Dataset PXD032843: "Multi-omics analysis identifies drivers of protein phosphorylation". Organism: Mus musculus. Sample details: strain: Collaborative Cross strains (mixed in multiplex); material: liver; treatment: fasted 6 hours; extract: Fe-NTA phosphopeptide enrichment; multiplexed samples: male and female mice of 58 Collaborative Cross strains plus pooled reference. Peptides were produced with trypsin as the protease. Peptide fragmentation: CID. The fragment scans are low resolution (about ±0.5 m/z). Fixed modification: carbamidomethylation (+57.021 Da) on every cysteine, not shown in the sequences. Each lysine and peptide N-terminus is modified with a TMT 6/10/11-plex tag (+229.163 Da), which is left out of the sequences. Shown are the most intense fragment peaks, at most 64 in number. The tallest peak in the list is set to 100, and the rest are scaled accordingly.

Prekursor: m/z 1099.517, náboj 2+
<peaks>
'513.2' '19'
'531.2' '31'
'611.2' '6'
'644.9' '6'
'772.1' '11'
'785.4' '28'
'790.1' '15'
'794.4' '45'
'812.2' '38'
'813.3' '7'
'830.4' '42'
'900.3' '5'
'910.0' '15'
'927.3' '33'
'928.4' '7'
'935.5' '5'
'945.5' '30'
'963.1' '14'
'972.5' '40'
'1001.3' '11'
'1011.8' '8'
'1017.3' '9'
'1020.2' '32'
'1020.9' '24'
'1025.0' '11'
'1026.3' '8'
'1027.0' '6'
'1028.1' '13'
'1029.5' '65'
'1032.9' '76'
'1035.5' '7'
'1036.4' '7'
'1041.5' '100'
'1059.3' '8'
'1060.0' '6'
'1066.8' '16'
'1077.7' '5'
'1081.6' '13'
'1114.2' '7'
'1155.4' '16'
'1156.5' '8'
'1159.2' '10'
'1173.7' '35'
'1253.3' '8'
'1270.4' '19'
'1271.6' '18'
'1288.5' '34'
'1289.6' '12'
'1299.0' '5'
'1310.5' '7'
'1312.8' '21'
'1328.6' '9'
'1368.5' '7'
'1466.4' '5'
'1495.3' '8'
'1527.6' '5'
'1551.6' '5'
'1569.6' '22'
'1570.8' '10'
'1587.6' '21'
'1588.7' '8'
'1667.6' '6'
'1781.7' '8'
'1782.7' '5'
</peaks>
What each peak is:
513.2 b3-H3PO4
531.2 y10++ or y5-H2O
611.2 b3
644.9 y12++
772.1 y8-H2O
785.4 y15-H2O++
790.1 y8
794.4 y15++
812.2 b6-H3PO4
813.3 b6-H3PO4 isotope
910.0 b6
927.3 b7-H3PO4
1025.0 b7
1155.4 y11-H2O
1173.7 y11
1270.4 y12-H2O
1271.6 y12-H2O isotope
1288.5 y12
1289.6 y12 isotope
1310.5 b10-H3PO4
1551.6 b13-H3PO4
1569.6 y15-H2O
1570.8 y15-H2O isotope
1587.6 y15
1588.7 y15 isotope
1781.7 b15-H3PO4
1782.7 b15-H3PO4 isotope
Candidate sequences:
  S[Phospho]VDALDDINRPGSTESGR: 0.85
Explained intensity: 42%; Protein: Lipolysis-stimulated lipoprotein receptor (Lsr, Q99KG5); Position in protein: 436-453; Order taken from the database: S1-D3, A4-D6, I8-R10, P11-R18